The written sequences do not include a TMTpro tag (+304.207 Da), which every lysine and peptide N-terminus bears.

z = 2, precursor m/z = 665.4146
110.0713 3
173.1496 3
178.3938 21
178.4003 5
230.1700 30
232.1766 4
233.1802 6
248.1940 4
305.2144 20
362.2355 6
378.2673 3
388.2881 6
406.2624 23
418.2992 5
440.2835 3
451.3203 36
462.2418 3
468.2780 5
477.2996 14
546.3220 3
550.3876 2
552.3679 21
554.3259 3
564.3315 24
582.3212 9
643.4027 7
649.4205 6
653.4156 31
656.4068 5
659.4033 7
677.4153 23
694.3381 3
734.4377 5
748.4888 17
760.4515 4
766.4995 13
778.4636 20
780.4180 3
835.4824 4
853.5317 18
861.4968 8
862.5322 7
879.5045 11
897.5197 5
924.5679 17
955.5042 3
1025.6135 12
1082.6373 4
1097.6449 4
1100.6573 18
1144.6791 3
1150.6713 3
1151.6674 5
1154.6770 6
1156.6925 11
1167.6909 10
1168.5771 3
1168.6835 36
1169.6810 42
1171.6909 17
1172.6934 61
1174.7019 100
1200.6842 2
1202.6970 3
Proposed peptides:
- TASLTTK (99%)
Mods: only the fixed ones
Elemental formula: C46[13C]14H106N10[15N]4O18
Theoretical neutral mass: 1328.8161 Da
Intensity explained: 39%
From protein: Dihydroorotate dehydrogenase (fumarate) (URA1, P28272)
Protein positions: 2-8
Neutral mass: 1328.815 Da
Order not fixed by the main ion series: none
Peak labels: whole tag = 305.2144, a1 = 378.2673, b1 = 406.2624, y1 = 451.3203, b2 = 477.2996, b3-H2O = 546.3220, y2 = 552.3679, b3 = 564.3315, a4 = 649.4205, y3 = 653.4156, prec-H2O^2 = 656.4068, b4-H2O = 659.4033, b4 = 677.4153, y4-H2O = 748.4888, b5-H2O = 760.4515, y4 = 766.4995, b5 = 778.4636, y5 = 853.5317, b6-H2O = 861.4968, b6 = 879.5045, y6 = 924.5679

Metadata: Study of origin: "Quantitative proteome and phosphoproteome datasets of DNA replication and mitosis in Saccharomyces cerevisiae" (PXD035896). Sampled organism(s): Saccharomyces cerevisiae. The sample: strain: W303; material: cells; genotype: wild type; medium: YEPD (yeast extract, peptone, glucose); method: TMT isobaric labelling. Digestion protease: trypsin. Fragmented by HCD.